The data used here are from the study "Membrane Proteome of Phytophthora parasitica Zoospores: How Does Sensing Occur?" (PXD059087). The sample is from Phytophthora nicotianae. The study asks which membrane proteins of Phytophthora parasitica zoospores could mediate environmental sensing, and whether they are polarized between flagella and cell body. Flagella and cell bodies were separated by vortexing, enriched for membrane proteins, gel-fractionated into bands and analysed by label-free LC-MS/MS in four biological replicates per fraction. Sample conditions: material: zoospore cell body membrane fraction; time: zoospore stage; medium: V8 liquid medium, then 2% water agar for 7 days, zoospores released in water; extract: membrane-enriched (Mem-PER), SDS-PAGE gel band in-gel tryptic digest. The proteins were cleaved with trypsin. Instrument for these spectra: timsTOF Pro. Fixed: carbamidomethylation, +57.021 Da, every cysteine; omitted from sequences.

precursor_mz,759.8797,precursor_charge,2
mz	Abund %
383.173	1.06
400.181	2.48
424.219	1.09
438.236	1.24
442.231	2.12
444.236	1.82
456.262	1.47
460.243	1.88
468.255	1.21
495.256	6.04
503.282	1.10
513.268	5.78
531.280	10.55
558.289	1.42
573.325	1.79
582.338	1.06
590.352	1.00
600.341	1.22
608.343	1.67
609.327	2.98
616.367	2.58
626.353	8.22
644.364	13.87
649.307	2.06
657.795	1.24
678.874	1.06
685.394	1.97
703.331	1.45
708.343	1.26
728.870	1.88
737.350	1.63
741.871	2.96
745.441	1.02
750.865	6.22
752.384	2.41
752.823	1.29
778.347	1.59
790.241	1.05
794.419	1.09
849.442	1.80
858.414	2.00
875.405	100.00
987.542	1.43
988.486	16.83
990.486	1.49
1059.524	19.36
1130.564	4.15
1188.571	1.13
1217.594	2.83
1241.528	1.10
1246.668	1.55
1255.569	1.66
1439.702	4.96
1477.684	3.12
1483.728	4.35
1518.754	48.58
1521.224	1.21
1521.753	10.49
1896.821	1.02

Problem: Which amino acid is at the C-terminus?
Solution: Arginine, written R.

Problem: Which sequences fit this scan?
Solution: LSTSAALPETNMQR
Probability: 99%

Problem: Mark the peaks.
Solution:
y7+ 875.41
prec+ 1518.75
y9+ 1059.52
y8+ 988.49
b7+ 644.36
b6+ 531.28
b7-H2O+ 626.35
b6-H2O+ 513.27
y10+ 1130.56
y11+ 1217.59
a7+ 616.37
b5-H2O+ 442.23
y5+ 649.31
b5+ 460.24
y6+ 778.35
y13++ 703.33
a6+ 503.28

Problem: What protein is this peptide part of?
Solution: Cation-transporting P-type ATPase N-terminal domain-containing protein (L917_19802, W2K3C8), residues 278 to 291; it is shared, with other genes numbering 2.

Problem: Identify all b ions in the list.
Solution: b5, b6 and b7.